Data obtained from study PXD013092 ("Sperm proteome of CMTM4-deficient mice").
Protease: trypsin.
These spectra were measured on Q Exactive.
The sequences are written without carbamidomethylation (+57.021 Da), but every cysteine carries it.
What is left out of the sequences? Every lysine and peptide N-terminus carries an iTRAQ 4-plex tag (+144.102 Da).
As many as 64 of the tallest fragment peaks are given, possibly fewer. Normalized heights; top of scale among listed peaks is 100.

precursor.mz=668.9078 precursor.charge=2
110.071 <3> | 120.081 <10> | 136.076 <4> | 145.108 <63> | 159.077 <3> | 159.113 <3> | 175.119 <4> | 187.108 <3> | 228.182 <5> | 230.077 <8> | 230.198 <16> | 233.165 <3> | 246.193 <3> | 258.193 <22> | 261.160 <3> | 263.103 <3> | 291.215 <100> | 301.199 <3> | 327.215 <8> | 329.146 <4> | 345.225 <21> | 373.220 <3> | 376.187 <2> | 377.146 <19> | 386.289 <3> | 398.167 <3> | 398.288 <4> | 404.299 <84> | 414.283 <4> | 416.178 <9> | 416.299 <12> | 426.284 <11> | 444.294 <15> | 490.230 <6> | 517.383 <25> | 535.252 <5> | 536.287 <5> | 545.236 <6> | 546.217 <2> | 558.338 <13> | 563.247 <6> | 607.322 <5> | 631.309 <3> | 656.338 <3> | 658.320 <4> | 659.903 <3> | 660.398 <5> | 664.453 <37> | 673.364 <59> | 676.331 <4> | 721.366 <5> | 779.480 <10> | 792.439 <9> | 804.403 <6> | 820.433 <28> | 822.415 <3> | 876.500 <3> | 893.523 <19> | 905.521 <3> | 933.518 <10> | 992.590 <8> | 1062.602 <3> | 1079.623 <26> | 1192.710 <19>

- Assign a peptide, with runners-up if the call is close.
  ISVNDFIIK
Match confidence: almost certain, 99%

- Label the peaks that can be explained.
  y1 291.215
y2 404.299
y3 517.383
y4 664.453
y5 779.480
y6 893.523
y7 992.590
y8 1079.623
b1 258.193
b2 345.225
b3 444.294
b4 558.338
b5 673.364
b6 820.433
b7 933.518
y2-18 386.289
y6-17 876.500
y8-17 1062.602
b2-18 327.215
b3-18 426.284
b5-17 656.338
a1 230.198
a3 416.299
a6 792.439
a7 905.521
precursor-18^2 659.903
precursor-17^2 660.398
int(SV-28) 159.113
int(SV) 187.108
int(ND) 230.077
int(FI-28) 233.165
int(FI) 261.160
int(DF) 263.103
int(VND) 329.146
int(DFI) 376.187
int(NDF) 377.146
int(SVND) 416.178
int(NDFI) 490.230
immonium F 120.081
whole tag 145.108

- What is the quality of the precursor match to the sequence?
  The theoretical m/z is 668.9076, which gives an error of +0.4 ppm.

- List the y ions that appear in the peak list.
  y1, y2, y3, y4, y5, y6, y7 and y8.

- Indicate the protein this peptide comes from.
  Dihydrolipoyllysine-residue acetyltransferase component of pyruvate dehydrogenase complex, mitochondrial (Dlat, Q8BMF4), residues 469 to 477.